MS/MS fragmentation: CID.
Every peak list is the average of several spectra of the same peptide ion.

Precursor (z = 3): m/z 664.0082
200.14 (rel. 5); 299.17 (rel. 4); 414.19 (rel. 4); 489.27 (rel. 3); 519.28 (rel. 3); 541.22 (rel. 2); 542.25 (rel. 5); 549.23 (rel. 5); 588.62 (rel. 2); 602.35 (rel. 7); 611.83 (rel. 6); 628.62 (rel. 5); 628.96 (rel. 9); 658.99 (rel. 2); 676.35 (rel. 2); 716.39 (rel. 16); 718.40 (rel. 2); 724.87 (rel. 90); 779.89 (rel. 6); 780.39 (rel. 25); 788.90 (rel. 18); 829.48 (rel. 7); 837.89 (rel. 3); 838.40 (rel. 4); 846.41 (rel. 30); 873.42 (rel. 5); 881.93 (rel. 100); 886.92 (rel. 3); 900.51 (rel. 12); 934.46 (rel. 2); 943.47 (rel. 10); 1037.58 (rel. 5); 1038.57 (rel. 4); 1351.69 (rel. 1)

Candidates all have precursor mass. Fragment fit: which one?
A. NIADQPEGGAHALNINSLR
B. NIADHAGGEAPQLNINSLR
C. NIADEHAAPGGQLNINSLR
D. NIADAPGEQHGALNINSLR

A: NIADQPEGGAHALNINSLR. Matching the b and y ions to the spectrum gives 17 for A, 9 for B, 9 for C and 13 for D.

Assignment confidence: 99%
Assigned peaks:
200.14,a(2)
299.17,b(3)
414.19,b(4)
489.27,y(4)
519.28,y(9) 2+
542.25,b(5)
549.23,int PEGGAH
602.35,y(5)
611.83,y(12) 2+
676.35,y(13) 2+
716.39,y(6)
724.87,y(14) 2+
779.89,y(15)-H2O 2+
780.39,y(15)-NH3 2+
788.90,y(15) 2+
829.48,y(7)
837.89,y(16)-NH3 2+
838.40,y(16)-NH3 2+ iso1
846.41,y(16) 2+
873.42,y(17)-NH3 2+
881.93,y(17) 2+
900.51,y(8)
1037.58,y(9)
1351.69,y(13)